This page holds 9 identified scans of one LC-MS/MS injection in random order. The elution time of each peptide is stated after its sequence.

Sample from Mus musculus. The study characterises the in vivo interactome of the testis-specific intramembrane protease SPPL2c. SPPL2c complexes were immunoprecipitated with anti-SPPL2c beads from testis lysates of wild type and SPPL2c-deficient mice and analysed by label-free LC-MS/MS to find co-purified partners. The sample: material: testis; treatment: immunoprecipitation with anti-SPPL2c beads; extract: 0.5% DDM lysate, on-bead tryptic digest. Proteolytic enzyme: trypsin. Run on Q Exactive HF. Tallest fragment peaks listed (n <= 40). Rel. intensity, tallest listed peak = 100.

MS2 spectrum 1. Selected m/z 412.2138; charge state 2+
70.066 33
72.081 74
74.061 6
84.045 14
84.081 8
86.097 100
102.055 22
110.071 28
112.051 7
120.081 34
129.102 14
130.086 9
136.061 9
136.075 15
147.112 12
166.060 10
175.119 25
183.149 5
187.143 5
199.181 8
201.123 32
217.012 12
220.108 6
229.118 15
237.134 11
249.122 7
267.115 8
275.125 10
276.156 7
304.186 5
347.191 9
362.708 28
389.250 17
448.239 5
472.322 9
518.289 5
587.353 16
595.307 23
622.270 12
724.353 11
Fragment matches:
147.112 y1 +K
276.156 y2 +E
347.191 y3 +A
448.239 y4 +T
595.307 y5 +F
724.353 y6 +E
229.118 b2 +VE
129.102 y1-H2O
130.086 y1-NH3
201.123 a2
72.081 immonium V
74.061 immonium T
84.045 immonium E-H2O
84.081 immonium K-NH3
102.055 immonium E
120.081 immonium F
Candidate: VEFTAEK (confident)
Eluted at 40.8 min

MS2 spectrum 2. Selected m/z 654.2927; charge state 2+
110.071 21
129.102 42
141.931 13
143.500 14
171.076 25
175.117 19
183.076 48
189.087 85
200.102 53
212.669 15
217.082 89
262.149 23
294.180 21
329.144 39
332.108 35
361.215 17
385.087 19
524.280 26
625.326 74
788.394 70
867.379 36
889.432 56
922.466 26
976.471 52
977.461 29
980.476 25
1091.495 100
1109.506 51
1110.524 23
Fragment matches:
175.117 y1 +R
262.149 y2 +S
361.215 y3 +V
524.280 y4 +Y
625.326 y5 +T
788.394 y6 +Y
889.432 y7 +T
976.471 y8 +S
1091.495 y9 +D
217.082 b2 +SE
332.108 b3 +D
189.087 a2
977.461 y8 iso1
Candidate: SEDSTYTYVSR (confident)
Eluted at 50.4 min

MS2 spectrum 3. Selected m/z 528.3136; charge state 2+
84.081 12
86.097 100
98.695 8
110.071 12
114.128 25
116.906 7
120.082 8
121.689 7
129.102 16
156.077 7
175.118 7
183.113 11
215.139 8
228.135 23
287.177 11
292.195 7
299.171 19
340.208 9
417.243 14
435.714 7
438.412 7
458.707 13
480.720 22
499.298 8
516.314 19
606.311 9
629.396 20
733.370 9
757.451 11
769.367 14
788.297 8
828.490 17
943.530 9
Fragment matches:
417.243 y4
516.314 y5 +V
629.396 y6 +I
757.451 y7 +Q
828.490 y8 +A
228.135 b2 +IN
299.171 b3 +A
129.102 y1-H2O
84.081 immonium K-NH3
86.097 immonium L/I
Candidate: INAQIVAQAK (confident)
Eluted at 52.1 min

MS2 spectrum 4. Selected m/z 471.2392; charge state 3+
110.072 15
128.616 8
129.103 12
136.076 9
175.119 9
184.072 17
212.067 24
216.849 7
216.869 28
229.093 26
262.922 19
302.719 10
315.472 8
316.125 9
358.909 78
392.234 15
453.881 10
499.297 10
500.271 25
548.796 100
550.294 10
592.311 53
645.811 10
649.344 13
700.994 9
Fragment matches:
175.119 y1 +R
499.297 y4 +PQV
392.234 y7^2 +AGR
500.271 y9^2 +SE
548.796 y10^2 +P
592.311 y11^2 +S
229.093 b2 +NN
316.125 b3 +S
212.067 b2-NH3
Candidate: NNSPSEAGRPQVR (confident)
Eluted at 32.7 min

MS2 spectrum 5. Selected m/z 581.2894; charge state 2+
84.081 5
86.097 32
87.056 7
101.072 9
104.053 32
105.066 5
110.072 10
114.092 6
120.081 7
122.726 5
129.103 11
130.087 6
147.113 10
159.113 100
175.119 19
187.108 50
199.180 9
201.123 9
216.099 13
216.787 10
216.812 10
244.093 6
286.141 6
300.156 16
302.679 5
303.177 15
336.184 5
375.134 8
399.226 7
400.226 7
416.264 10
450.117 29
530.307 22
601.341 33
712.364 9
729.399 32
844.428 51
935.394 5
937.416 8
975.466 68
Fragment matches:
175.119 y1 +R
303.177 y2 +Q
416.264 y3 +L
530.307 y4 +N
601.341 y5 +A
729.399 y6 +Q
844.428 y7 +D
975.466 y8 +M
187.108 b2 +SV
159.113 a2
216.099 internal DQ-CO
244.093 internal DQ
375.134 internal MDQ
86.097 immonium L/I
87.056 immonium N
101.072 immonium Q
104.053 immonium M
Candidate: SVMDQANLQR (confident)
Eluted at 53.5 min

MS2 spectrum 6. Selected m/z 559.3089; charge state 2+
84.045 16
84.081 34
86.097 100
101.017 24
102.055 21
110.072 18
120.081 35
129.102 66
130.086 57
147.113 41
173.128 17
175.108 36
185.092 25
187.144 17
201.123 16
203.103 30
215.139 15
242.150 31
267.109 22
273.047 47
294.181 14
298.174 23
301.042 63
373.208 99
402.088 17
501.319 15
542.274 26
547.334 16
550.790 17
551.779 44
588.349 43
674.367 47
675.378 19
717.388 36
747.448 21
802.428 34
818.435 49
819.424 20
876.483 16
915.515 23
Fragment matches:
147.113 y1 +K
373.208 y3 +PE
674.367 y6 +TTV
802.428 y7 +Q
915.515 y8 +L
203.103 b2 +TT
129.102 y1-H2O
130.086 y1-NH3
185.092 b2-H2O
298.174 b3-H2O
175.108 a2
550.790 prec-NH3^2
173.128 internal TV-CO
187.144 internal TL-CO
201.123 internal TV
215.139 internal TL
242.150 internal LQ
84.045 immonium E-H2O
84.081 immonium K-NH3
86.097 immonium L/I
102.055 immonium E
675.378 y6 iso1
Candidate: TTLQTTVPEK (confident)
Eluted at 47.7 min

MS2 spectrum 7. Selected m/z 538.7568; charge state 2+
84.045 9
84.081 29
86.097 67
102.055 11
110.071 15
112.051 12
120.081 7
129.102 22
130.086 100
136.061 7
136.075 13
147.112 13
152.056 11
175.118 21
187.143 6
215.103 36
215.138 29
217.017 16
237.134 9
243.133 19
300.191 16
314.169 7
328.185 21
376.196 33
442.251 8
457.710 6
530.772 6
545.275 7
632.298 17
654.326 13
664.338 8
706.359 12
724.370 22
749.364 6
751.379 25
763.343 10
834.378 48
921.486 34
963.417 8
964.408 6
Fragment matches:
175.118 y1 +R
632.298 y5
763.343 y6 +M
834.378 y7 +A
963.417 y8 +E
243.133 b2 +IE
314.169 b3 +A
215.138 a2
84.045 immonium E-H2O
86.097 immonium L/I
102.055 immonium E
964.408 y8 iso1
Candidate: IEAMAEQER (confident)
Eluted at 40.6 min

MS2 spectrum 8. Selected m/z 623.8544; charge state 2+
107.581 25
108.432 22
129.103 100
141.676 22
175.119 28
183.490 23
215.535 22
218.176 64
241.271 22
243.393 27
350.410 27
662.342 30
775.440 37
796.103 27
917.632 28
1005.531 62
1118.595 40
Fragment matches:
175.119 y1 +R
662.342 y5
775.440 y6 +L
1005.531 y8 +TE
1118.595 y9 +I
Candidate: KITELETEKR (confident)
Eluted at 33.4 min

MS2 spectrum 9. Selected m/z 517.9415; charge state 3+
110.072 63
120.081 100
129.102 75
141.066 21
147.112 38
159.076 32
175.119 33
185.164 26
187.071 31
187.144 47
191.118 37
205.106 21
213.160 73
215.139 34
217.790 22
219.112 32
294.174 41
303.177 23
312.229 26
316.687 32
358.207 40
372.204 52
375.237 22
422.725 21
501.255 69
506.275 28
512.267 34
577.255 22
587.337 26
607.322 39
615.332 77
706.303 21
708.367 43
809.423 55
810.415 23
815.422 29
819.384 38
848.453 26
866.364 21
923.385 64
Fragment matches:
175.119 y1 +R
375.237 y3 +VT
506.275 y4 +M
607.322 y5 +T
708.367 y6 +T
809.423 y7 +T
615.332 b5
372.204 b6^2 +Q
422.725 b7^2 +T
358.207 y3-NH3
587.337 a5
512.267 prec-NH3^3
110.072 immonium H
810.415 y7 iso1
Candidate: [Gln->pyro-Glu]-QRPLHQTTTMVTR (confident)
Eluted at 49.6 min